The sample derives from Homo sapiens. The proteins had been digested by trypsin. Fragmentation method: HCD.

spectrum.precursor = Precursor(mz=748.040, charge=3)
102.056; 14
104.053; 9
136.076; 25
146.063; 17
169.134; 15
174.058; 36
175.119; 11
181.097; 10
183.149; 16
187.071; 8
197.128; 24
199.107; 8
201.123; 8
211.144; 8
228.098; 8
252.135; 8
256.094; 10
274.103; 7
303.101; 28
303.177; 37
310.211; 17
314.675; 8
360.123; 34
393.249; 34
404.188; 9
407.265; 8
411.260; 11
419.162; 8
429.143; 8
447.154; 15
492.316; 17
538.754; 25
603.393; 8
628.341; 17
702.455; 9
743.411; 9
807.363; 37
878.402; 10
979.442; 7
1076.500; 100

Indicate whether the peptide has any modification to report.
Yes, list acetylation on the N-terminus.

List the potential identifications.
[+42.0106]-MEGSPIPVLTVPTAPYEDQR (prob. 0.99)

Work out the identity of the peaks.
imm. E (102.056), imm. M (104.053), imm. Y (136.076), a1 (146.063), int PV-CO (169.134), b1 (174.058), y1 (175.119), int PT-H2O (181.097), int PI-CO (183.149), int EG (187.071), int PV (197.128), int PT (199.107), int TV (201.123), int PI (211.144), int EGS-H2O (256.094), int EGS (274.103), b2 (303.101), y2 (303.177), int IPV (310.211), b3 (360.123), y6++ (404.188), int PIPV (407.265), int PVLT (411.260), a4 (419.162), b4-H2O (429.143), b4 (447.154), y9++ (538.754), y6 (807.363), y7 (878.402), y8 (979.442), y9 (1076.500)

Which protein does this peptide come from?
Phosphoglucomutase-like protein 5 (PGM5, Q15124), residues 1 to 20.